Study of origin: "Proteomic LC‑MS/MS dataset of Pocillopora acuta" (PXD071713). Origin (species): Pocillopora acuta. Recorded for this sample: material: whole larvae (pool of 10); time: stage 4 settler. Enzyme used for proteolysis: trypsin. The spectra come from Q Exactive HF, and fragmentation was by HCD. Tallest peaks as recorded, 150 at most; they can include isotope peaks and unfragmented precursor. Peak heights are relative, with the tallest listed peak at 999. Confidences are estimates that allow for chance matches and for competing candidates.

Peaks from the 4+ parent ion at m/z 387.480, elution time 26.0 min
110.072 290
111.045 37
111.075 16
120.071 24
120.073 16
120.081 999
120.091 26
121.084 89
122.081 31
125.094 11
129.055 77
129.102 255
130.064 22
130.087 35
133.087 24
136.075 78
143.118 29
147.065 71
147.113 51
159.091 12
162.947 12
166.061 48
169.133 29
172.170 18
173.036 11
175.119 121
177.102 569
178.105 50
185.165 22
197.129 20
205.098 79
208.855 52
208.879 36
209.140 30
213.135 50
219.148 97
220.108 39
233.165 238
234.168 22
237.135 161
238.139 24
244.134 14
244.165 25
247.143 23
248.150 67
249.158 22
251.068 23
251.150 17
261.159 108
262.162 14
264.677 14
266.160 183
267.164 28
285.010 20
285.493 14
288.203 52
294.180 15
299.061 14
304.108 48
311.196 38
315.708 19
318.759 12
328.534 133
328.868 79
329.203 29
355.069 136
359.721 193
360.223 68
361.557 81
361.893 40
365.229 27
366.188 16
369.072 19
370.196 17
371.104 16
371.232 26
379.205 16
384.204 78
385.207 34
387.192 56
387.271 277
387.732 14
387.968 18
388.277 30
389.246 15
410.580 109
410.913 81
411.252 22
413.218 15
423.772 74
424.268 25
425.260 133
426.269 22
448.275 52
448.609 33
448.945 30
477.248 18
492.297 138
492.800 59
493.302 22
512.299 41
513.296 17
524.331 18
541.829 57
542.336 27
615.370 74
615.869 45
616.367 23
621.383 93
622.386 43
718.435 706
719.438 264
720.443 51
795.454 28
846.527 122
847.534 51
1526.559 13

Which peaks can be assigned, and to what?
y1+ +R	175.119
y2+ +I	288.203
y3+ +H	425.260
y3++	213.135
y4+ +V	524.331
y5+ +P	621.383
y5++	311.196
y6+ +P	718.435
y6++	359.721
y7+ +K	846.527
y7++	423.772
y8++ +H	492.297
y8+++	328.534
y9++ +V	541.829
y9+++	361.557
y10++ +F	615.370
y10+++	410.580
y11+++ +I	448.275
b2+ +GF	205.098
a2+	177.102
internal PV-CO	169.133
internal PV	197.129
internal VH-CO	209.140
internal FV-CO	219.148
internal FI-CO	233.165
internal VH	237.135
internal FV	247.143
internal HI	251.150
internal FI	261.159
internal HK	266.160
internal PPV	294.180
internal VHK	365.229
internal FVH	384.204
internal FVHK	512.299
imm H	110.072
imm F	120.081
imm H isotope	111.075
imm F isotope	121.084
a2+ isotope	178.105
internal FI-CO isotope	234.168
internal VH isotope	238.139
internal FI isotope	262.162
internal HK isotope	267.164
y8+++ isotope	328.868
y8+++ 2nd isotope	329.203
y6++ isotope	360.223
y9+++ isotope	361.893
internal FVH isotope	385.207
y10+++ isotope	410.913
y11+++ isotope	448.609
y11+++ 2nd isotope	448.945
y8++ isotope	492.800
y8++ 2nd isotope	493.302
y10++ isotope	615.869
y10++ 2nd isotope	616.367
y5+ isotope	622.386
y6+ isotope	719.438
y6+ 2nd isotope	720.443
y7+ isotope	847.534

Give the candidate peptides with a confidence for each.
#1 GFIFVHKPPVHIR, 99%

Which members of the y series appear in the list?
y1, y2, y3, y4, y5, y6, y7, y8, y9, y10 and y11.